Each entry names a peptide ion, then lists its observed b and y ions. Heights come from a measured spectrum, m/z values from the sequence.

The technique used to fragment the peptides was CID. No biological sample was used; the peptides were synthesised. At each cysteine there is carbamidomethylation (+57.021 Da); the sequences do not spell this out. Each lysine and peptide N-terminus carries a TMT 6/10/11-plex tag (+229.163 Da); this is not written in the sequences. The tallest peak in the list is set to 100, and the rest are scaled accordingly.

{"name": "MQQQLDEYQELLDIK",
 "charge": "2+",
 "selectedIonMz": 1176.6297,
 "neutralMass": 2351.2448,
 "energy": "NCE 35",
 "peaks": [[361.211, 4, "b1"], [376.276, 29, "y1"], [489.269, 96, "b2"], [604.387, 23, "y3"], [617.328, 12, "b3"], [690.385, 2, "y9++"], [717.471, 25, "y4"], [745.386, 25, "b4"], [830.555, 20, "y5"], [858.471, 20, "b5"], [868.469, 5, "y12++"], [959.597, 12, "y6"], [973.497, 100, "b6"], [1087.656, 18, "y7"], [1102.540, 41, "b7"], [1250.719, 27, "y8"], [1265.603, 34, "b8"], [1379.762, 66, "y9"], [1393.662, 18, "b9"], [1494.789, 16, "y10"], [1522.704, 25, "b10"], [1607.873, 16, "y11"], [1635.789, 20, "b11"], [1735.932, 4, "y12"], [1748.873, 21, "b12"], [1863.990, 48, "y13"], [1976.984, 5, "b14"]]}

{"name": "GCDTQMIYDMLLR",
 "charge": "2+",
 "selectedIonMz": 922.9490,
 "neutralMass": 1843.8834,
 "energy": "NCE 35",
 "peaks": [[287.192, 3, "b1"], [288.203, 3, "y2"], [401.287, 3, "y3"], [447.222, 8, "b2"], [532.328, 87, "y4"], [562.249, 86, "b3"], [591.804, 4, "y9++"], [642.328, 1, "y10++"], [647.354, 8, "y5"], [663.297, 15, "b4"], [791.356, 56, "b5"], [810.418, 21, "y6"], [1035.480, 35, "b7"], [1054.542, 14, "y8"], [1182.601, 7, "y9"], [1198.543, 13, "b8"], [1283.649, 87, "y10"], [1313.570, 100, "b9"], [1398.676, 7, "y11"], [1444.611, 10, "b10"], [1557.695, 10, "b11"], [1558.706, 11, "y12"], [1670.779, 11, "b12"]]}

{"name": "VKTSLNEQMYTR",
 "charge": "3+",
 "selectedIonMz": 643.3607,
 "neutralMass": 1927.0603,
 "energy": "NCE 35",
 "peaks": [[276.167, 3, "y2"], [329.239, 18, "b1"], [343.752, 16, "b2++"], [394.276, 21, "b3++"], [437.792, 53, "b4++"], [439.230, 11, "y3"], [494.334, 39, "b5++"], [551.355, 37, "b6++"], [570.270, 16, "y4"], [571.269, 5, "y9++"], [615.877, 100, "b7++"], [621.793, 16, "y10++"], [679.906, 95, "b8++"], [686.497, 3, "b2"], [698.329, 45, "y5"], [745.426, 87, "b9++"], [800.422, 61, "y11++"], [827.372, 55, "y6"], [874.576, 3, "b4"], [877.482, 50, "b11++"], [941.415, 26, "y7"], [987.660, 3, "b5"], [1054.499, 13, "y8"], [1141.531, 11, "y9"], [1230.746, 3, "b7"], [1242.578, 11, "y10"]]}

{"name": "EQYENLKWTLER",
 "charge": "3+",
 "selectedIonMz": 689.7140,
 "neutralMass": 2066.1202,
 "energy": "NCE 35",
 "peaks": [[359.213, 14, "b1"], [417.246, 7, "y3"], [487.271, 14, "b2"], [518.293, 7, "y4"], [531.319, 7, "y6++"], [587.861, 7, "y7++"], [644.882, 66, "y8++"], [650.335, 10, "b3"], [682.385, 38, "b7++"], [704.373, 10, "y5"], [709.404, 10, "y9++"], [775.424, 38, "b8++"], [779.377, 28, "b4"], [825.948, 48, "b9++"], [854.965, 48, "y11++"], [882.490, 34, "b10++"], [893.420, 14, "b5"], [947.012, 100, "b11++"], [1006.504, 3, "b6"], [1061.630, 3, "y6"]]}

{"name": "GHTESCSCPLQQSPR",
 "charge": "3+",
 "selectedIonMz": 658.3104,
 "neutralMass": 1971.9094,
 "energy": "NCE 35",
 "peaks": [[244.135, 1, "y4++"], [272.172, 13, "y2"], [287.192, 2, "b1"], [327.674, 5, "b4++"], [359.204, 26, "y3"], [371.190, 6, "b5++"], [413.233, 33, "y7++"], [424.251, 6, "b2"], [451.205, 8, "b6++"], [487.262, 24, "y4"], [493.248, 19, "y8++"], [494.721, 22, "b7++"], [525.298, 11, "b3"], [536.764, 7, "y9++"], [574.737, 51, "b8++"], [615.321, 27, "y5"], [616.779, 18, "y10++"], [623.263, 17, "b9++"], [654.341, 1, "b4"], [679.805, 15, "b10++"], [724.816, 2, "y12++"], [728.405, 8, "y6"], [741.373, 9, "b5"], [743.834, 29, "b11++"], [807.864, 49, "b12++"], [825.458, 100, "y7"], [843.870, 1, "y14++"], [851.380, 22, "b13++"], [899.906, 3, "b14++"], [901.404, 8, "b6"], [985.488, 13, "y8"], [988.436, 6, "b7"], [1072.520, 13, "y9"], [1148.466, 19, "b8"], [1319.583, 1, "y11"], [1486.662, 1, "b11"]]}

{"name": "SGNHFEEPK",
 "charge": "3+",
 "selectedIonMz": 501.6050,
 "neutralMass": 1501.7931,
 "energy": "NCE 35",
 "peaks": [[237.168, 5, "y2++"], [301.689, 3, "y3++"], [313.166, 49, "b4++"], [317.202, 1, "b1"], [366.210, 3, "y4++"], [374.224, 5, "b2"], [376.276, 26, "y1"], [386.701, 44, "b5++"], [439.745, 26, "y5++"], [451.222, 71, "b6++"], [473.328, 100, "y2"], [488.267, 24, "b3"], [508.274, 3, "y6++"], [515.743, 74, "b7++"], [564.270, 5, "b8++"], [565.296, 5, "y7++"], [593.806, 6, "y8++"], [602.371, 27, "y3"], [625.326, 30, "b4"], [731.414, 50, "y4"], [772.394, 1, "b5"], [878.482, 6, "y5"]]}

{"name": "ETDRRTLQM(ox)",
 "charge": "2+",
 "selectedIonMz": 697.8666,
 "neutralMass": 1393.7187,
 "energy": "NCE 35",
 "peaks": [[359.213, 9, "b1"], [410.727, 9, "y6++"], [444.248, 9, "b5++"], [460.260, 5, "b2"], [468.240, 50, "y7++"], [518.764, 18, "y8++"], [551.314, 14, "b7++"], [575.287, 100, "b3"], [615.344, 95, "b8++"], [664.345, 55, "y5"], [731.389, 9, "b4"], [820.446, 55, "y6"], [1036.520, 5, "y8"]]}

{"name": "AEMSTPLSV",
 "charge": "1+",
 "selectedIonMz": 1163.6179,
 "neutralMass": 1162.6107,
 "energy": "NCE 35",
 "peaks": [[415.255, 2, "y4"], [430.250, 19, "b2"], [561.290, 22, "b3"], [648.322, 34, "b4"], [749.370, 100, "b5"], [846.423, 2, "b6"], [863.418, 1, "y8"], [959.507, 40, "b7"], [1046.539, 40, "b8"]]}